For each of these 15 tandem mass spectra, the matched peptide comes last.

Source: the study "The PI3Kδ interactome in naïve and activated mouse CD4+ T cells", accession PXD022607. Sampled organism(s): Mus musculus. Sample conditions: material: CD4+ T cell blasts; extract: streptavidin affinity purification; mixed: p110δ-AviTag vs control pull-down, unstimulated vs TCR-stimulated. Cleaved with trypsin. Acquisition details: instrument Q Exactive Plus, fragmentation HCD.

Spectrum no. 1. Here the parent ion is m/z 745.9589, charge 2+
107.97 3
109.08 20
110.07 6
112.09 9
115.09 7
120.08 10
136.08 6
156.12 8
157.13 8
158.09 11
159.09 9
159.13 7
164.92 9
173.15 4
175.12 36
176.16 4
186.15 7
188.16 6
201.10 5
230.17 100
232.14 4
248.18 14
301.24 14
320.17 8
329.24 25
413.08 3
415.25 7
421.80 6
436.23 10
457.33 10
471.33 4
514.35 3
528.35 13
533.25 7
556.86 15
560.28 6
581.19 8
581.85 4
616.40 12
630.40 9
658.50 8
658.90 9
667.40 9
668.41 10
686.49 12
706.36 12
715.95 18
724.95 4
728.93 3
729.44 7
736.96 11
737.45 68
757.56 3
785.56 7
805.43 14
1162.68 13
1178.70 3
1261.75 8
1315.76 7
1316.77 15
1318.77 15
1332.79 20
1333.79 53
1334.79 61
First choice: [TMT6plex]-VK[TMT6plex]VGVNGFGR 99%
Modifications: a TMT 6/10/11-plex tag on the N-terminus and a TMT 6/10/11-plex tag on K2
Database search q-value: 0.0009
Peaks accounted for:
175.12 y1+
232.14 y2+
436.23 y4+
706.36 y7+
805.43 y8+
1162.68 y9+
581.85 y9++
329.24 b1+
686.49 b2+
785.56 b3+
471.33 b5++
528.35 b6++
556.86 b7++
630.40 b8++
658.90 b9++
158.09 y1-NH3+
533.25 y5-NH3+
301.24 a1+
658.50 a2+
757.56 a3+
736.96 precursor-H2O++
737.45 precursor-NH3++
514.35 int K[TMT6plex]VG
112.09 immonium R-NH3
120.08 immonium F
230.17 whole tag

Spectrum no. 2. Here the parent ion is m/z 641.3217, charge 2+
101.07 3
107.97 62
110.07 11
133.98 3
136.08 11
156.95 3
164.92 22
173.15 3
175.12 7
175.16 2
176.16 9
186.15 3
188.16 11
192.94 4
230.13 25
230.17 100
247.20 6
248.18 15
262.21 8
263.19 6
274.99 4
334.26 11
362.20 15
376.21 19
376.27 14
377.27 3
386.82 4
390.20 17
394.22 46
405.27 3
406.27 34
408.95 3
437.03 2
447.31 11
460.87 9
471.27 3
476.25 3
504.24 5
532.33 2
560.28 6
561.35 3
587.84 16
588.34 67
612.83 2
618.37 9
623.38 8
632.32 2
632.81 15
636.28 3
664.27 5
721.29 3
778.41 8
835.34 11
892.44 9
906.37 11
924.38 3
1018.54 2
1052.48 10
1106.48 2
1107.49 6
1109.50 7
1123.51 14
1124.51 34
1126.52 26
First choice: [TMT6plex]-C[Carbamidomethyl]NC[Carbamidomethyl]GNAK[TMT6plex] 99%
Modifications: a TMT 6/10/11-plex tag on the N-terminus, carbamidomethylation on C1, carbamidomethylation on C3 and a TMT 6/10/11-plex tag on K7
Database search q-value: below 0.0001
Peaks accounted for:
376.27 y1+
447.31 y2+
561.35 y3+
618.37 y4+
778.41 y5+
892.44 y6+
390.20 b1+
504.24 b2+
664.27 b3+
721.29 b4+
835.34 b5+
906.37 b6+
362.20 a1+
476.25 a2+
636.28 a3+
632.32 precursor-H2O++
632.81 precursor-NH3++
230.17 whole tag

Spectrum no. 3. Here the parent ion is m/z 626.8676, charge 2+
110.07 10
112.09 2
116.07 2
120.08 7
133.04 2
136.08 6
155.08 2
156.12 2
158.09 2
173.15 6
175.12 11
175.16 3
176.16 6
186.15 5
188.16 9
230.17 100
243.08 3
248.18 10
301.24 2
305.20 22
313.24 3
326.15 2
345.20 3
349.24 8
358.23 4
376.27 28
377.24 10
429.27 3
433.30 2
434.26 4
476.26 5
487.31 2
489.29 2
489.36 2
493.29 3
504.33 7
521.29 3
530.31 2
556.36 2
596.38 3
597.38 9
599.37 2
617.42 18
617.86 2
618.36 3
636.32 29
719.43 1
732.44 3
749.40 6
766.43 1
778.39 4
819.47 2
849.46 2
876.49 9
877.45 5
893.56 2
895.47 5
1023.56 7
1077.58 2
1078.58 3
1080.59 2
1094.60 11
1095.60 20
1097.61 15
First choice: [TMT6plex]-FGSDLQK[TMT6plex] 99%
Modifications: a TMT 6/10/11-plex tag on the N-terminus and a TMT 6/10/11-plex tag on K7
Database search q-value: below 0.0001
Peaks accounted for:
376.27 y1+
504.33 y2+
617.42 y3+
732.44 y4+
819.47 y5+
876.49 y6+
377.24 b1+
434.26 b2+
521.29 b3+
636.32 b4+
749.40 b5+
487.31 y2-NH3+
349.24 a1+
493.29 a3+
617.86 precursor-H2O++
618.36 precursor-NH3++
120.08 immonium F
230.17 whole tag

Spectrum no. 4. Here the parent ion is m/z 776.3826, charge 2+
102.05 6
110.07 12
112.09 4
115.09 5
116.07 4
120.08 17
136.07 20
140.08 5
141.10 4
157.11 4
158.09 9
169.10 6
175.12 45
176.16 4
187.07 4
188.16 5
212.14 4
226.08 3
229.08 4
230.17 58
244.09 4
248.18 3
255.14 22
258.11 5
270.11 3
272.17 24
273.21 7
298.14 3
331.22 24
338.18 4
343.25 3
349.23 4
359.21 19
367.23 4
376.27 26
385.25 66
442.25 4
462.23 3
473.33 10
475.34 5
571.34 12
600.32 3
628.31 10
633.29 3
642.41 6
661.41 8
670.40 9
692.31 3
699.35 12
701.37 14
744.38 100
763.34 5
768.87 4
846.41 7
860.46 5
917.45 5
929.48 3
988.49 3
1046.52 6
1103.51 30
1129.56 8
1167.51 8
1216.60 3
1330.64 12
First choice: [TMT6plex]-EM[Oxidation]GEAFAADIPR 99%
Modifications: a TMT 6/10/11-plex tag on the N-terminus and oxidation on M2
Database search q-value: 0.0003
Peaks accounted for:
175.12 y1+
272.17 y2+
385.25 y3+
860.46 y8+
1046.52 y10+
359.21 b1+
692.31 b4+
763.34 b5+
1167.51 b9+
157.11 y1-H2O+
158.09 y1-NH3+
255.14 y2-NH3+
1129.56 y11-CH4SO+
442.25 b2-CH4SO+
628.31 b4-CH4SO+
699.35 b5-CH4SO+
846.41 b6-CH4SO+
917.45 b7-CH4SO+
988.49 b8-CH4SO+
1103.51 b9-CH4SO+
1216.60 b10-CH4SO+
331.22 a1+
744.38 precursor-CH4SO++
258.11 int GEA
102.05 immonium E
112.09 immonium R-NH3
120.08 immonium F
230.17 whole tag

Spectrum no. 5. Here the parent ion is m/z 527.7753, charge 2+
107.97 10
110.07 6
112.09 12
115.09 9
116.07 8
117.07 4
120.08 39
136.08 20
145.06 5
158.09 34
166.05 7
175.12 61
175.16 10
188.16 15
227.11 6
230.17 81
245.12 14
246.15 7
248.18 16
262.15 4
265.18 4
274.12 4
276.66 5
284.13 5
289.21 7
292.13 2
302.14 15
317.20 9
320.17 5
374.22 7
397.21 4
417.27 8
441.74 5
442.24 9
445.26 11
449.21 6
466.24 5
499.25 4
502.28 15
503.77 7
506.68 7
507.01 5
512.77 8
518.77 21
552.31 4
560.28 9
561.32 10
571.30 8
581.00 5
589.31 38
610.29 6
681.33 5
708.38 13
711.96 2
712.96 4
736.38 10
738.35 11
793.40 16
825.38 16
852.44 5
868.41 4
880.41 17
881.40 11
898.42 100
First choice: [TMT6plex]-SGAGSFGSR 99%
Modifications: a TMT 6/10/11-plex tag on the N-terminus
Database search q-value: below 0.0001
Peaks accounted for:
175.12 y1+
262.15 y2+
466.24 y4+
610.29 y6+
681.33 y7+
738.35 y8+
317.20 b1+
374.22 b2+
445.26 b3+
502.28 b4+
589.31 b5+
736.38 b6+
793.40 b7+
158.09 y1-NH3+
245.12 y2-NH3+
302.14 y3-NH3+
449.21 y4-NH3+
571.30 b5-H2O+
289.21 a1+
417.27 a3+
561.32 a5+
708.38 a6+
518.77 precursor-H2O++
117.07 int GS-CO
145.06 int GS
274.12 int GSF-H2O
292.13 int GSF
112.09 immonium R-NH3
120.08 immonium F
230.17 whole tag

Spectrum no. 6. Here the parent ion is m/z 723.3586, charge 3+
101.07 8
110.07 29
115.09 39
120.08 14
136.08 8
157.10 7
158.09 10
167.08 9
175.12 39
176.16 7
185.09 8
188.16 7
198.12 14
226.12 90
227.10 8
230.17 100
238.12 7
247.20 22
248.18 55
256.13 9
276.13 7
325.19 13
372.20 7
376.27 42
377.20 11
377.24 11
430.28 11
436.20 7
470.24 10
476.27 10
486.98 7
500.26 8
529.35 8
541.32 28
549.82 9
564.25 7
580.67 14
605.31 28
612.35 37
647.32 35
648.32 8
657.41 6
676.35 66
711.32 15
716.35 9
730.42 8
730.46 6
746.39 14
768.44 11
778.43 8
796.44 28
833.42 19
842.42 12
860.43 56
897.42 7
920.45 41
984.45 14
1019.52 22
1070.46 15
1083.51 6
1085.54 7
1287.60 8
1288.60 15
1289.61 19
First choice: [TMT6plex]-M[Oxidation]VEAPSPQVSSVFQNM[Oxidation]R 99%
Modifications: a TMT 6/10/11-plex tag on the N-terminus, oxidation on M1 and oxidation on M16
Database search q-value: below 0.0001
Peaks accounted for:
175.12 y1+
436.20 y3+
564.25 y4+
711.32 y5+
897.42 y7+
984.45 y8+
377.20 b1+
476.27 b2+
605.31 b3+
676.35 b4+
860.43 b6+
1085.54 b8+
158.09 y1-NH3+
372.20 y3-CH4SO+
500.26 y4-CH4SO+
647.32 y5-CH4SO+
746.39 y6-CH4SO+
833.42 y7-CH4SO+
920.45 y8-CH4SO+
1019.52 y9-CH4SO+
541.32 b3-CH4SO+
612.35 b4-CH4SO+
796.44 b6-CH4SO+
842.42 b6-H2O+
238.12 int APS-H2O
256.13 int APS
325.19 int PQV
101.07 immonium Q
120.08 immonium F
230.17 whole tag

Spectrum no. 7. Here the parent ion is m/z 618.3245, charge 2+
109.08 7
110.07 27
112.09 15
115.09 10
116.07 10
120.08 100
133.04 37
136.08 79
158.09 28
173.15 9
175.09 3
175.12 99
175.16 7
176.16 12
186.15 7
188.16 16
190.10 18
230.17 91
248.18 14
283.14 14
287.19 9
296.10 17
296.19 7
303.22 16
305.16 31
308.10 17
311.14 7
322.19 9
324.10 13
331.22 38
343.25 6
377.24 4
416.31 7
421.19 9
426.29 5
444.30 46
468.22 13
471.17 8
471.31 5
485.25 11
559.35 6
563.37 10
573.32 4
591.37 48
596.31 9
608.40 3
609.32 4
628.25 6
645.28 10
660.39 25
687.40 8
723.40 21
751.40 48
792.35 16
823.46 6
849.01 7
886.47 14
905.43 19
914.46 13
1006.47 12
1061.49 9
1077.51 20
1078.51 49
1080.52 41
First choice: [TMT6plex]-TLFC[Carbamidomethyl]YFR 99%
Modifications: a TMT 6/10/11-plex tag on the N-terminus and carbamidomethylation on C4
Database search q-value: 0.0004
Peaks accounted for:
175.12 y1+
322.19 y2+
485.25 y3+
645.28 y4+
792.35 y5+
905.43 y6+
331.22 b1+
444.30 b2+
591.37 b3+
751.40 b4+
914.46 b5+
158.09 y1-NH3+
305.16 y2-NH3+
468.22 y3-NH3+
628.25 y4-NH3+
426.29 b2-H2O+
303.22 a1+
416.31 a2+
563.37 a3+
723.40 a4+
886.47 a5+
609.32 precursor-H2O++
283.14 int YF-CO
296.10 int C[Carbamidomethyl]Y-CO
308.10 int FC[Carbamidomethyl]
311.14 int YF
324.10 int C[Carbamidomethyl]Y
421.19 int LFC[Carbamidomethyl]
471.17 int FC[Carbamidomethyl]Y
112.09 immonium R-NH3
120.08 immonium F
133.04 immonium C(cam)
136.08 immonium Y
230.17 whole tag

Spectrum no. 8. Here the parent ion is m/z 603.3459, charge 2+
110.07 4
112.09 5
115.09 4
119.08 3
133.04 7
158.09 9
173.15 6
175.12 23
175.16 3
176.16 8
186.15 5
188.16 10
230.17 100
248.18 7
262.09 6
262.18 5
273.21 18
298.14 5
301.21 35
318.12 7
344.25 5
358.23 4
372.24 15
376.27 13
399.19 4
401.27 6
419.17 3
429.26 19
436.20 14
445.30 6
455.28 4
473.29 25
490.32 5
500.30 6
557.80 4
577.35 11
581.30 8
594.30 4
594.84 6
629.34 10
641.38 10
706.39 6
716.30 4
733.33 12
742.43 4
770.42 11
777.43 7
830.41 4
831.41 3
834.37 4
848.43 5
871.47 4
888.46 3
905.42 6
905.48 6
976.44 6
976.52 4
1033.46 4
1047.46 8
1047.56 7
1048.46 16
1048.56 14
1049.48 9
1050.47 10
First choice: [TMT6plex]-AQAESNK[TMT6plex] 99%
Modifications: a TMT 6/10/11-plex tag on the N-terminus and a TMT 6/10/11-plex tag on K7
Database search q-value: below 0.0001
Peaks accounted for:
376.27 y1+
490.32 y2+
577.35 y3+
706.39 y4+
777.43 y5+
301.21 b1+
429.26 b2+
500.30 b3+
629.34 b4+
830.41 b6+
473.29 y2-NH3+
888.46 y6-NH3+
273.21 a1+
401.27 a2+
230.17 whole tag

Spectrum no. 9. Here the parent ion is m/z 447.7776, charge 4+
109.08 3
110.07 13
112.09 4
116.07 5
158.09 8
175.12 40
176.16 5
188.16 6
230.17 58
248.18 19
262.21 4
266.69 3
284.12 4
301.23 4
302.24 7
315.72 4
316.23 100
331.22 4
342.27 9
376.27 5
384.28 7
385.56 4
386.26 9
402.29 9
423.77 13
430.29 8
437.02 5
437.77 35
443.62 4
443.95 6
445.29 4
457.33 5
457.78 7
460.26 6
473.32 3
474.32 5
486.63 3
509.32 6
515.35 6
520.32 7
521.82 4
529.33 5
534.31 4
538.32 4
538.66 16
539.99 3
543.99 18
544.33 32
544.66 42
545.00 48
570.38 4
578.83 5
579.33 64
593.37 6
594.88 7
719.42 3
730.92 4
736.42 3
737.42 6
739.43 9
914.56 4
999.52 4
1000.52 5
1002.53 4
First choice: [TMT6plex]-TEGK[TMT6plex]PADVK[TMT6plex]R 99%
Modifications: a TMT 6/10/11-plex tag on the N-terminus, a TMT 6/10/11-plex tag on K4 and a TMT 6/10/11-plex tag on K9
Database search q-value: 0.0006
Peaks accounted for:
175.12 y1+
266.69 y2++
316.23 y3++
914.56 y6+
457.78 y6++
443.62 y8+++
486.63 y9+++
331.22 b1+
460.26 b2+
437.77 b4++
521.82 b6++
579.33 b7++
538.66 b9+++
158.09 y1-NH3+
515.35 y2-NH3+
284.12 int PAD
544.33 int EGK[TMT6plex]
112.09 immonium R-NH3
230.17 whole tag
443.95 y8+++ iso1

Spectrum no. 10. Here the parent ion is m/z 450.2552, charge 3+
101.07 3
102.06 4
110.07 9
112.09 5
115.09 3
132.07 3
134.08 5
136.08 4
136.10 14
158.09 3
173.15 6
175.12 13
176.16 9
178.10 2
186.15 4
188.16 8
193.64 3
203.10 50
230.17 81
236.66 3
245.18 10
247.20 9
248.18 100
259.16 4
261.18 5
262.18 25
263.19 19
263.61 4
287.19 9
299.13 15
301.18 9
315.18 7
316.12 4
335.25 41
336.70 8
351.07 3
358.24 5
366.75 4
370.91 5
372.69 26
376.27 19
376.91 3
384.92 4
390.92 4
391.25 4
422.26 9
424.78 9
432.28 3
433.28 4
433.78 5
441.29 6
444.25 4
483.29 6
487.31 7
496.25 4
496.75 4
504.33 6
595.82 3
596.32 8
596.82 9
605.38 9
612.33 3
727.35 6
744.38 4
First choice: [TMT6plex]-RNEDTQK[TMT6plex] 90%
Modifications: a TMT 6/10/11-plex tag on the N-terminus and a TMT 6/10/11-plex tag on K7
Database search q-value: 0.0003
Peaks accounted for:
376.27 y1+
504.33 y2+
605.38 y3+
193.64 b1++
315.18 b3++
744.38 b4+
372.69 b4++
487.31 y2-NH3+
483.29 b2-NH3+
612.33 b3-NH3+
727.35 b4-NH3+
444.25 precursor-H2O+++
101.07 immonium Q
102.06 immonium E
112.09 immonium R-NH3
230.17 whole tag

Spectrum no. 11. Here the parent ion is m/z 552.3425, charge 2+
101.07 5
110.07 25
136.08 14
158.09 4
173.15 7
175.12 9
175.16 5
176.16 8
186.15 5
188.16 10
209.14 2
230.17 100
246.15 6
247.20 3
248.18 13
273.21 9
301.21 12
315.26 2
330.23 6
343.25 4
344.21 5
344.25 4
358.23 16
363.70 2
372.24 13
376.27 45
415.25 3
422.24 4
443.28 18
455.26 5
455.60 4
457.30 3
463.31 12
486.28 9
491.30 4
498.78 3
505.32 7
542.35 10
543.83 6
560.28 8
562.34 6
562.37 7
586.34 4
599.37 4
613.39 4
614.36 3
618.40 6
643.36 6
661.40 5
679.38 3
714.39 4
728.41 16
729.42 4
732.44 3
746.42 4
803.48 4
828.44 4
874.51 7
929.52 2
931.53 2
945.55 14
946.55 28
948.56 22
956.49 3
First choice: [TMT6plex]-AAAVADK[TMT6plex] 99%
Modifications: a TMT 6/10/11-plex tag on the N-terminus and a TMT 6/10/11-plex tag on K7
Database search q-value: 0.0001
Peaks accounted for:
376.27 y1+
491.30 y2+
562.34 y3+
661.40 y4+
732.44 y5+
803.48 y6+
301.21 b1+
372.24 b2+
443.28 b3+
542.35 b4+
613.39 b5+
728.41 b6+
273.21 a1+
344.25 a2+
543.83 precursor-NH3++
230.17 whole tag

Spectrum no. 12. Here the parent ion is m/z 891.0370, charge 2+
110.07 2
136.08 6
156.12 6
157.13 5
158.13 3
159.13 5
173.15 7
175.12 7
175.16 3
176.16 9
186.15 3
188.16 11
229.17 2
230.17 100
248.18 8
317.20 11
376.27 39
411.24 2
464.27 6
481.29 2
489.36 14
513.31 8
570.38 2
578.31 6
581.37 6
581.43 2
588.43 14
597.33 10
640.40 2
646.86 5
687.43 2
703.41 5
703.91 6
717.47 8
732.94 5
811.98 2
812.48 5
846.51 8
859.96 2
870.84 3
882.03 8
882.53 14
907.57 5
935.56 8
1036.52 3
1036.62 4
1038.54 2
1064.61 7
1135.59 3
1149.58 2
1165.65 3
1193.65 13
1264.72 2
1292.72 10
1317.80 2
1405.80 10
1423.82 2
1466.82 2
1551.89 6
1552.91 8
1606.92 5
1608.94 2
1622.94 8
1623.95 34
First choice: [TMT6plex]-SFNK[TMT6plex]EEVLK[TMT6plex] 99%
Modifications: a TMT 6/10/11-plex tag on the N-terminus, a TMT 6/10/11-plex tag on K4 and a TMT 6/10/11-plex tag on K9
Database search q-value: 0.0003
Peaks accounted for:
376.27 y1+
489.36 y2+
588.43 y3+
717.47 y4+
846.51 y5+
1317.80 y7+
732.94 y8++
317.20 b1+
464.27 b2+
578.31 b3+
935.56 b4+
1064.61 b5+
1193.65 b6+
597.33 b6++
1292.72 b7+
646.86 b7++
1405.80 b8+
703.41 b8++
907.57 a4+
1036.62 a5+
1165.65 a6+
1264.72 a7+
882.03 precursor-H2O++
882.53 precursor-NH3++
230.17 whole tag
703.91 b8++ iso1

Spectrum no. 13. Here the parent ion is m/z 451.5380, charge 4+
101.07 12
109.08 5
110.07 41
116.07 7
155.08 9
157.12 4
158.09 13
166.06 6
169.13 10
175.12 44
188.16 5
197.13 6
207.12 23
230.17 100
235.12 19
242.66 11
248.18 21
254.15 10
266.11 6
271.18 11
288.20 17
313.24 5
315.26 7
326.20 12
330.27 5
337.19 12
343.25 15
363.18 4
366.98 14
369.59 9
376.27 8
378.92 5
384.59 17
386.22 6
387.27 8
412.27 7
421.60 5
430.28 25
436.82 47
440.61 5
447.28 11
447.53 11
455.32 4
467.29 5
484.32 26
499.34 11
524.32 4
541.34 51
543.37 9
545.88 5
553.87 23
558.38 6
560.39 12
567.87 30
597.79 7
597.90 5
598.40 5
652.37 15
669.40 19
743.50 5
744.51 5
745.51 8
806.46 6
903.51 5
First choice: [TMT6plex]-LSLK[TMT6plex]PHQGPVLR 99%
Modifications: a TMT 6/10/11-plex tag on the N-terminus and a TMT 6/10/11-plex tag on K4
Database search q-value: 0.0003
Peaks accounted for:
175.12 y1+
288.20 y2+
387.27 y3+
484.32 y4+
242.66 y4++
541.34 y5+
271.18 y5++
669.40 y6+
806.46 y7+
903.51 y8+
343.25 b1+
430.28 b2+
543.37 b3+
499.34 b5++
567.87 b6++
378.92 b6+++
421.60 b7+++
440.61 b8+++
158.09 y1-NH3+
467.29 y4-NH3+
524.32 y5-NH3+
652.37 y6-NH3+
412.27 b2-H2O+
315.26 a1+
447.28 precursor-NH3++++
155.08 int GP
169.13 int PV-CO
197.13 int PV
207.12 int PH-CO
235.12 int PH
254.15 int GPV
363.18 int PHQ
455.32 int K[TMT6plex]P
558.38 int SLK[TMT6plex]
101.07 immonium Q
110.07 immonium H
230.17 whole tag
447.53 precursor-NH3++++ iso1

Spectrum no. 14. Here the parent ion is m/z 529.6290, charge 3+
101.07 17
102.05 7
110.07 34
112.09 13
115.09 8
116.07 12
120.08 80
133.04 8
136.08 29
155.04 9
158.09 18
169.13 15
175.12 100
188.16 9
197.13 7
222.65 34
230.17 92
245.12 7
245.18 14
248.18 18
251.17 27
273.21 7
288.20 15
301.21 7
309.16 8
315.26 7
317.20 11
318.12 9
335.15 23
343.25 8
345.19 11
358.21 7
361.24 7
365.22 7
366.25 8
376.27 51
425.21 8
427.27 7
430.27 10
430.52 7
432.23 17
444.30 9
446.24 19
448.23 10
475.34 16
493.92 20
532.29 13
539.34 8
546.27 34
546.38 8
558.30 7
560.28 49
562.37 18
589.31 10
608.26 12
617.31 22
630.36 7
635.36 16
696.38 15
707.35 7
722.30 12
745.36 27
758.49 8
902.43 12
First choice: [TMT6plex]-SDNAQIVADIRR 99%
Modifications: a TMT 6/10/11-plex tag on the N-terminus
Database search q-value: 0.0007
Peaks accounted for:
175.12 y1+
444.30 y3+
222.65 y3++
630.36 y5+
365.22 y6++
317.20 b1+
432.23 b2+
546.27 b3+
617.31 b4+
745.36 b5+
158.09 y1-NH3+
427.27 y3-NH3+
589.31 a4+
101.07 immonium Q
112.09 immonium R-NH3
230.17 whole tag

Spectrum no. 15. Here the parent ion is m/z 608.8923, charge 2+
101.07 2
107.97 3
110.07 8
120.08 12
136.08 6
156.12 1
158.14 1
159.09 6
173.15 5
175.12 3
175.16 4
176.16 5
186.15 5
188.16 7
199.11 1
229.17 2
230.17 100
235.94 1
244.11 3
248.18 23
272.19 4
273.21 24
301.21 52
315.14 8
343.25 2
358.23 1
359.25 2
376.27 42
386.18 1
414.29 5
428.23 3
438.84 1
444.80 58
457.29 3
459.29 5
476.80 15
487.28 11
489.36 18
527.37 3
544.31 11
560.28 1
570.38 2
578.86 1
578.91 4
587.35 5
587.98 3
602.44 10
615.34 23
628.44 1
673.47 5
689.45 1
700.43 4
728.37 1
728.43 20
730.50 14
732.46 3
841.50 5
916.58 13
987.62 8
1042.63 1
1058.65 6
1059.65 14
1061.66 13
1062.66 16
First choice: [TMT6plex]-AWGALIK[TMT6plex] 99%
Modifications: a TMT 6/10/11-plex tag on the N-terminus and a TMT 6/10/11-plex tag on K7
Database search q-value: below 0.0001
Peaks accounted for:
376.27 y1+
489.36 y2+
602.44 y3+
673.47 y4+
730.50 y5+
916.58 y6+
301.21 b1+
487.28 b2+
544.31 b3+
615.34 b4+
728.43 b5+
359.25 y1-NH3+
273.21 a1+
459.29 a2+
587.35 a4+
700.43 a5+
244.11 int WG
315.14 int WGA
428.23 int WGAL
159.09 immonium W
230.17 whole tag